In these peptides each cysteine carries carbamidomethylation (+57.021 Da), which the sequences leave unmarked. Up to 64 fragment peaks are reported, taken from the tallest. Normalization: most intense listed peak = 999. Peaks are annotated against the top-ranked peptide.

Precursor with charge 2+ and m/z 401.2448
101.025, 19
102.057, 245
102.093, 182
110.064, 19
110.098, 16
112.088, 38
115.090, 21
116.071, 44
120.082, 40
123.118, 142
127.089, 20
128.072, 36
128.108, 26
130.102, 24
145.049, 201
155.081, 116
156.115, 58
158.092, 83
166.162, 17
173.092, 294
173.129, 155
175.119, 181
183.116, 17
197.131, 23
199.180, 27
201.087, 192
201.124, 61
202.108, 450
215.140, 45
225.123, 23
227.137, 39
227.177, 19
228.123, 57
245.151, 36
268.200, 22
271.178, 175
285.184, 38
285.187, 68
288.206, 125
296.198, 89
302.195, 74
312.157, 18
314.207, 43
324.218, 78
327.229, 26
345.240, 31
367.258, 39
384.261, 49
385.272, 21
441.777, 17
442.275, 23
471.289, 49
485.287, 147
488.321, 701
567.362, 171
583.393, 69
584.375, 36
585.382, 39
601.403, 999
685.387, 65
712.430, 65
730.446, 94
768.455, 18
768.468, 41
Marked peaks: y(5) 601.403 | y(4) 488.321 | a(2) 173.092 | b(2) 201.087 | y(1) 175.119 | y(2)-NH3 271.178 | LS-CO internal 173.129 | y(2) 288.206 | y(6) 730.446 | LSL-H2O internal 296.198 | y(1)-NH3 158.092 | y(5)-H2O 583.393 | y(6)-H2O 712.430 | LS internal 201.124 | y(3)-NH3 384.261 | y(4)-NH3 471.289 | LSL internal 314.207 | imm. R-NH3 112.088 | y(5)-NH3 584.375 | LL-CO internal 199.180 | LL internal 227.177
Peptide: AELSLLR, almost certain, 98%
Mods: none; Calculated monoisotopic mass: 800.4756 Da; Share of listed intensity explained: 55%; Observed mass: 800.475 Da

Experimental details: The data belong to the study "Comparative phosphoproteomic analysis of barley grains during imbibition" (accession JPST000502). The study asks how after-ripening, which reduces grain dormancy, changes phosphosignaling in barley embryos during water imbibition. Freshly harvested and after-ripened half-grains were imbibed for 0, 1, 3 and 10 h, and the phosphoproteomes of the dissected embryos were compared. Sample details: organism: Hordeum vulgare; strain: Golden Promise; material: embryo; extract: phosphopeptide enrichment (HAMMOC, titania). Proteolysis: trypsin. Spectra from TripleTOF 5600.